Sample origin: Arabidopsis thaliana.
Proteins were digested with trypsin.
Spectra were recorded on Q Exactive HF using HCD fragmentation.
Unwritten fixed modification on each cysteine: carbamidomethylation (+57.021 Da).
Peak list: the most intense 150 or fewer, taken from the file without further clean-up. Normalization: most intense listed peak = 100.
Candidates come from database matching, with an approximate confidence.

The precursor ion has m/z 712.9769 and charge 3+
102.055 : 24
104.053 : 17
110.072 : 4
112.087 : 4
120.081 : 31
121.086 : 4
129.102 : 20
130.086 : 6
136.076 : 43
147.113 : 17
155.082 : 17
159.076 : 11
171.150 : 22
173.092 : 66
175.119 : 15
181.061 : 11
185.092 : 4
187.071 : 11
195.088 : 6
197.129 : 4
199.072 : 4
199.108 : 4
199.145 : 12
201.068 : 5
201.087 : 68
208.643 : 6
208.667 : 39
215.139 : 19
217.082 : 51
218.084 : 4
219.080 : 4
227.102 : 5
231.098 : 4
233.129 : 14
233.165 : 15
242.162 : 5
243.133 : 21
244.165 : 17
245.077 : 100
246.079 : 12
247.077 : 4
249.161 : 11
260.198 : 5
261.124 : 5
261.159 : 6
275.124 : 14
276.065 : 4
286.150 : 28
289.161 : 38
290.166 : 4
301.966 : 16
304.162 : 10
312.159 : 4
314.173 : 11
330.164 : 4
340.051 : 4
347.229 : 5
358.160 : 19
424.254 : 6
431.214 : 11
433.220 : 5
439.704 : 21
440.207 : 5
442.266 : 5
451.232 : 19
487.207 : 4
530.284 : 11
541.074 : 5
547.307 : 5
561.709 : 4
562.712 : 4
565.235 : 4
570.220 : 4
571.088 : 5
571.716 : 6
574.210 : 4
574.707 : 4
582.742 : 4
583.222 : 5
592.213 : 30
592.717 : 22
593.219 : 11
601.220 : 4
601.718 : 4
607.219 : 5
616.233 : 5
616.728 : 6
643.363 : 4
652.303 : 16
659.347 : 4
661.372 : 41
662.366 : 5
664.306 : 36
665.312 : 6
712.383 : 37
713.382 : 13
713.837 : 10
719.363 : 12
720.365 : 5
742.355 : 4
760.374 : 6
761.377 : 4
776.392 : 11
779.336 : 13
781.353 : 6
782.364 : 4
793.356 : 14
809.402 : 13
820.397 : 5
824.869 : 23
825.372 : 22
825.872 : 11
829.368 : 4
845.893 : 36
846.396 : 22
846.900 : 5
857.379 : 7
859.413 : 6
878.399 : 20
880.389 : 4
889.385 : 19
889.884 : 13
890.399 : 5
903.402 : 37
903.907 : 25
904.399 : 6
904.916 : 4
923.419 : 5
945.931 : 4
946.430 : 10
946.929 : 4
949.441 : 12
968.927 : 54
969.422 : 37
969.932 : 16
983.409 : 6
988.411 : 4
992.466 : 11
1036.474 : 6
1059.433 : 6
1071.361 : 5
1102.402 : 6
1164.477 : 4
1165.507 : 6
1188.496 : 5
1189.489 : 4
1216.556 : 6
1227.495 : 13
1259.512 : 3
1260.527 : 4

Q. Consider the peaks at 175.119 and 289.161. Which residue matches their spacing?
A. The distance between the peaks is 114.042, which fits the residue mass of asparagine (N), 114.043.

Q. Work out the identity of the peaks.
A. y1 +R (175.119), y2 +N (289.161), y5 +TFD (652.303), y6 +E (781.353), y7 +P (878.399), y7++ (439.704), y8 +A (949.441), y15++ (845.893), y16++ +D (903.402), y17++ +M (968.927), b2 +AE (201.087), b11 (1188.496), a2 (173.092), imm. E (102.055), imm. M (104.053), imm. R-NH3 (112.087), imm. F (120.081), imm. F 13C (121.086), y2 13C (290.166), y7++ 13C (440.207), y6 13C (782.364), y15++ 13C (846.396), y15++ 13C2 (846.900), y16++ 13C (903.907), y17++ 13C (969.422), y17++ 13C2 (969.932), b11 13C (1189.489)

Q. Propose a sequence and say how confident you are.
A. {"AEMDGGNLREDAPETFDNR": 0.99}
Probable second peptide in the scan: HHGVVTEECDPYFDNTGCSHPGCEPAYPTPK/5 at m/z 712.50, with y1 (147.113), y2 (244.165), b2 (275.124), b4 (431.214), y4 (442.266), b5 (530.284), b7 (760.374), b10 (1164.477)